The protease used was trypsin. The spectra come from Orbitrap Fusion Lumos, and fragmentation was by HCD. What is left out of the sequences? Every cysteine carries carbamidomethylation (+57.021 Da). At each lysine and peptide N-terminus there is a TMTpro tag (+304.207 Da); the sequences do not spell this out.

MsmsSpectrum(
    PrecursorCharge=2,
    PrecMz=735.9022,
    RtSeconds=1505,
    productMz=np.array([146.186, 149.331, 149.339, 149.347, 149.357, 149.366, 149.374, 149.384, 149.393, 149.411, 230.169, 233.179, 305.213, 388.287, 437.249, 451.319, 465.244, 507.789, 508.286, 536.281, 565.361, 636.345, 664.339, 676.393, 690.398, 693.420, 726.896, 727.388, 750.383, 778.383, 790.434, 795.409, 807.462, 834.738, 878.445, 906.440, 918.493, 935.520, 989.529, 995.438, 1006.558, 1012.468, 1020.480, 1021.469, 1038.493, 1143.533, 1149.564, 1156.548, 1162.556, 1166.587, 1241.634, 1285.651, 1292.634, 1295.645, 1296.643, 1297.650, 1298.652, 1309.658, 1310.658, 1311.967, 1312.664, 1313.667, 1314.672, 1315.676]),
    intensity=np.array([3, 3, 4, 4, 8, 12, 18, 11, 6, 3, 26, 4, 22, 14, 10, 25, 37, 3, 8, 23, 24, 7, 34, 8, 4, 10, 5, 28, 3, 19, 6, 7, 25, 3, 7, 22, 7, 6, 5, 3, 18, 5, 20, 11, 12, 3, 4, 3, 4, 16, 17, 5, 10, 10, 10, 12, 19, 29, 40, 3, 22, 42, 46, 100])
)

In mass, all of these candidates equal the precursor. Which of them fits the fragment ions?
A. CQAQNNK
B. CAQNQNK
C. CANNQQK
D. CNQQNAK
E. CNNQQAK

CAQNQNK, candidate B.

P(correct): 0.99
Peaks accounted for: whole tag 305.213, a1 437.249, y1 451.319, b1 465.244, a2 508.286, b2 536.281, y2 565.361, a3 636.345, b3 664.339, y3-NH3 676.393, y3 693.420, parent-H2O++ 726.896, parent-NH3++ 727.388, a4 750.383, b4 778.383, y4-NH3 790.434, y4 807.462, a5 878.445, b5 906.440, y5-NH3 918.493, y5 935.520, y6-NH3 989.529, y6 1006.558, b6 1020.480